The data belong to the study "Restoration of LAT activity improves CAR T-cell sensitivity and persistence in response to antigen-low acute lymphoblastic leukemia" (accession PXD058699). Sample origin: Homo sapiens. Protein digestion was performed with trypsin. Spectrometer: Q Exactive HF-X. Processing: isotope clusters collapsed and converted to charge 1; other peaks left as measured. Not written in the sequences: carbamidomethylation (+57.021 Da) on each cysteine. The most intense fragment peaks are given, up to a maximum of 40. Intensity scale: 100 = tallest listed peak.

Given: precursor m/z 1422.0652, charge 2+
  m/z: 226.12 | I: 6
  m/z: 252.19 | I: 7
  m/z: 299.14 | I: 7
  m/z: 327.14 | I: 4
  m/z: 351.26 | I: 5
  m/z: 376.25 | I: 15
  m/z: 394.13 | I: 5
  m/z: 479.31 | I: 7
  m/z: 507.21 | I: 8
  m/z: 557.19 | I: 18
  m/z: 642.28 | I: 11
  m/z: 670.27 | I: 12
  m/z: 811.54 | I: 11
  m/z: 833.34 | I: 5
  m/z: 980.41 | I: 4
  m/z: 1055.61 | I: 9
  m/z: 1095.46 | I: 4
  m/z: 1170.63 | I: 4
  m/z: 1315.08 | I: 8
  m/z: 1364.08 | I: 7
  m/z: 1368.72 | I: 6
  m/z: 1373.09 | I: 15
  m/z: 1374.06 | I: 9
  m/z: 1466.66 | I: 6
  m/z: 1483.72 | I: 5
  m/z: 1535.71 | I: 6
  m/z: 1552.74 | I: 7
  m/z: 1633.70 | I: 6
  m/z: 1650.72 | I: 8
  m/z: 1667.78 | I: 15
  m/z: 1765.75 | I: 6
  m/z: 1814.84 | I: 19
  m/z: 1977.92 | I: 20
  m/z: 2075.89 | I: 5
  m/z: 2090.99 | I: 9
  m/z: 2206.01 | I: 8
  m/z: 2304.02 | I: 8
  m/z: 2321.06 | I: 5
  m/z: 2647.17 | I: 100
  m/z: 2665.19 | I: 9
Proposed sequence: YYDDIYFDS(ph)DS(ph)EDEDR(+6)AVQVTK(+4) - confident, 99%
Modified residues: phosphorylation on S9, phosphorylation on S11, a heavy SILAC label on R16 and a SILAC label on K22; Precursor error: -0.8 ppm; Cleavages seen: 11 of 21; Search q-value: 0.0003; Taxon: Homo sapiens; Observed mass: 2842.116 Da; Order not fixed by the main ion series: D8-E12, E14-D15, R16-V18, T21-K22
Assignments:
  252.19 y2
  299.14 a2
  327.14 b2
  351.26 y3
  394.13 YDD internal
  479.31 y4
  507.21 YDDI internal
  557.19 b4
  642.28 a5
  670.27 b5
  811.54 y7
  833.34 b6
  980.41 b7
  1055.61 y9
  1170.63 y10
  1373.09 precursor-H3PO4++
  1483.72 y13-H3PO4
  1650.72 y14-H3PO4
  1765.75 y15-H3PO4
  2075.89 y17-H3PO4
  2304.02 y19-H3PO4